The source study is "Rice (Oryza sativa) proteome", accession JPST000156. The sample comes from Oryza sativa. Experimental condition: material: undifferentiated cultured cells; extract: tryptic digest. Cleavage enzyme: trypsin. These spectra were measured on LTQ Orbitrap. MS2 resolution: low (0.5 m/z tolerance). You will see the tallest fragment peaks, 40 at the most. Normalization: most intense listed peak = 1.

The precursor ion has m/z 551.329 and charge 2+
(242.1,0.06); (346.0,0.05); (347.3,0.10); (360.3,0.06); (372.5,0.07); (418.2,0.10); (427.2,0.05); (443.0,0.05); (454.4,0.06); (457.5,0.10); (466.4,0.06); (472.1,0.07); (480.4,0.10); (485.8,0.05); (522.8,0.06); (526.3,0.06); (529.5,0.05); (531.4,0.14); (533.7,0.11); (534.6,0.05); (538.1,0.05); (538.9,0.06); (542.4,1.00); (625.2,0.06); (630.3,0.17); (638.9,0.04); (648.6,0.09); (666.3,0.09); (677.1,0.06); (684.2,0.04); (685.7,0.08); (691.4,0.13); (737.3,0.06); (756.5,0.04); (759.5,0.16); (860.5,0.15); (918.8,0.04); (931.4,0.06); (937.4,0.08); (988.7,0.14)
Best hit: LGATEVIATVK
Estimated probability: 99%
Modified residues: none
Chemical formula: C49H88N12O16
Calculated mass: 1100.6441 Da
Cleavages seen: 8 of 10
From protein: Ribosomal RNA-processing protein 42 (Os12g0403800, A0A8J8YJV7)
Observed mass: 1100.643 Da
Order not shown by the fragments: T9-K11
Interpreted peaks: y3 +TVK (347.3) | y4 +A (418.2) | y5 +I (531.4) | y6 +V (630.3) | y7 +E (759.5) | y8 +T (860.5) | y9^2 +A (466.4) | y10 +G (988.7) | b3 +LGA (242.1) | b5 +TE (472.1) | b5-18 (454.4) | b7-18 (666.3) | precursor-18^2 (542.4)